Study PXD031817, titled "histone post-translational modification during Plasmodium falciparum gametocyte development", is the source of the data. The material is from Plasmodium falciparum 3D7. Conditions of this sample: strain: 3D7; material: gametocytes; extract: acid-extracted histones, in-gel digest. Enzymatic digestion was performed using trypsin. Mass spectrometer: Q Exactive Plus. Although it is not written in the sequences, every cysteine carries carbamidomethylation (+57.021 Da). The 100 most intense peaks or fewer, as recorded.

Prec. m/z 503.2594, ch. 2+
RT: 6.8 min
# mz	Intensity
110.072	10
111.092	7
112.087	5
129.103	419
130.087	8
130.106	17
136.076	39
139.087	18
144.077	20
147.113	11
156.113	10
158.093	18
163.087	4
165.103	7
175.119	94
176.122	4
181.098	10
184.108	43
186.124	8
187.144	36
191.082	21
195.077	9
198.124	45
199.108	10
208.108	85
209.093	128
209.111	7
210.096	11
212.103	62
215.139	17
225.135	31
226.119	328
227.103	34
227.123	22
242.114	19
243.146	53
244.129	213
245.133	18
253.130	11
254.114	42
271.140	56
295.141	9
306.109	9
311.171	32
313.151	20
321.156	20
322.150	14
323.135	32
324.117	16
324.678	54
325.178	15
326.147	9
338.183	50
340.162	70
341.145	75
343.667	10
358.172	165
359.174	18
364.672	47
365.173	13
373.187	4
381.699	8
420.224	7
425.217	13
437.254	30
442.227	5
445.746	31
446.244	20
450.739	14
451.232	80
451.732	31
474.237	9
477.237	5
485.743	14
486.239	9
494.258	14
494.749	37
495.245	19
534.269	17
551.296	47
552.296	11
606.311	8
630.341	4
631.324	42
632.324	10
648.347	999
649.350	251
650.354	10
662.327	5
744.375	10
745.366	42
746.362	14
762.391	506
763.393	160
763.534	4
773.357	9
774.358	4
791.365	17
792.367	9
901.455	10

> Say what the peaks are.
y1+ +R (175.119); y2+ +Y (338.183); y3+ +V (437.254); y4+ +N (551.296); y5+ +P (648.347); y5++ (324.678); y6+ +N (762.391); y6++ (381.699); y7++ +K (445.746); b2+ +DK (244.129); b3+ +N (358.172); y1-NH3+ (158.093); y2-NH3+ (321.156); y3-NH3+ (420.224); y4-NH3+ (534.269); y5-NH3+ (631.324); y6-NH3+ (745.366); y6-NH3++ (373.187); b2-H2O+ (226.119); b2-NH3+ (227.103); b3-H2O+ (340.162); b3-NH3+ (341.145); precursor-H2O++ (494.258); precursor-NH3++ (494.749); internal-NP-CO (184.108); internal-NP (212.103); internal-KN (243.146); internal-PNV (311.171); internal-NPN (326.147); internal-NPNV (425.217); internal-PNVY (474.237); immonium R-NH3 (112.087); immonium Y (136.076); y1+ 13C (176.122); b2-H2O+ 13C (227.123); b2+ 13C (245.133); y5++ 13C (325.178); b3+ 13C (359.174); y7++ 13C (446.244); y4+ 13C (552.296); y5-NH3+ 13C (632.324); y5+ 13C (649.350); y5+ 13C2 (650.354); y6+ 13C (763.393)

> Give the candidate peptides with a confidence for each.
DKNPNVYR
Probability: 0.99

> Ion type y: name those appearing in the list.
y1, y2, y3, y4, y5, y6 and y7.

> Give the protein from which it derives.
60S ribosomal protein L18a (PF3D7_1341200, Q8IDS6), residues 28 to 35.